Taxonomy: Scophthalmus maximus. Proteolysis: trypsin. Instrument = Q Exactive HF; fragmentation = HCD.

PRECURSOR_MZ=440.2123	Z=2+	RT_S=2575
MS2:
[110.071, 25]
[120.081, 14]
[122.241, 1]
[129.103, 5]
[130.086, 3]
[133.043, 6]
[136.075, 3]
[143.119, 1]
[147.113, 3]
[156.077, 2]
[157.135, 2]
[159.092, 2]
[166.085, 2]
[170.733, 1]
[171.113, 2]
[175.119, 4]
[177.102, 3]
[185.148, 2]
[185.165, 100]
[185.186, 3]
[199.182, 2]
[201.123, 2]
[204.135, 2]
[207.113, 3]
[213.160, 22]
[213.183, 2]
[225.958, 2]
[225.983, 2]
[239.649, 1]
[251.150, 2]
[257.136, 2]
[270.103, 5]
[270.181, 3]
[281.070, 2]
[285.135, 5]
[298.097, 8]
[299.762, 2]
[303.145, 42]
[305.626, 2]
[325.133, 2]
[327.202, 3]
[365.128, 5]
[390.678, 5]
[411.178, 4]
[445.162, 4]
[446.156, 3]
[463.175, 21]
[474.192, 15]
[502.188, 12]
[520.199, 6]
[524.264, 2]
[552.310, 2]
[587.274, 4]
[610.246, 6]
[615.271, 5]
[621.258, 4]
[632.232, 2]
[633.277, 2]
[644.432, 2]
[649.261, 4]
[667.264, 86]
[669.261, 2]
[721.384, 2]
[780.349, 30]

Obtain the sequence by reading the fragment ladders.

The precursor appears at m/z 440.2123 with charge 2+; its neutral mass is 878.410 Da.

y series, read from the C-terminus, starting from water plus a proton (19.018):
y1 166.085: +147.067 = F
y2 303.145: +137.060 = H
y3 463.175: +160.030 = C(+57.02)
y4 610.246: +147.071 = F
y5 667.264: +57.018 = G
y6 780.349: +113.085 = L/I
From the last y ion up to MH+: 99.07 = V

b series, N-terminal residue first, counted from a proton (1.007):
b2 213.160: +212.153 = possibly L/I + V
b3 270.181: +57.021 = G

The spectrum is assigned to VLGFC[Carbamidomethyl]HF, calculated mass 878.411 Da. The ladders do not distinguish L from I.

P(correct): 99%
Fragment matches: 166.085 y1, 303.145 y2, 463.175 y3, 610.246 y4, 305.626 y4(2+), 667.264 y5, 780.349 y6, 390.678 y6(2+), 213.160 b2, 270.181 b3, 285.135 y2-H2O, 445.162 y3-H2O, 185.165 a2, 143.119 LG-CO internal, 171.113 LG internal, 270.103 C[Carbamidomethyl]H-CO internal, 298.097 C[Carbamidomethyl]H internal, 365.128 GFC[Carbamidomethyl] internal, 502.188 GFC[Carbamidomethyl]H internal, 110.071 imm. H, 120.081 imm. F, 133.043 imm. C(cam)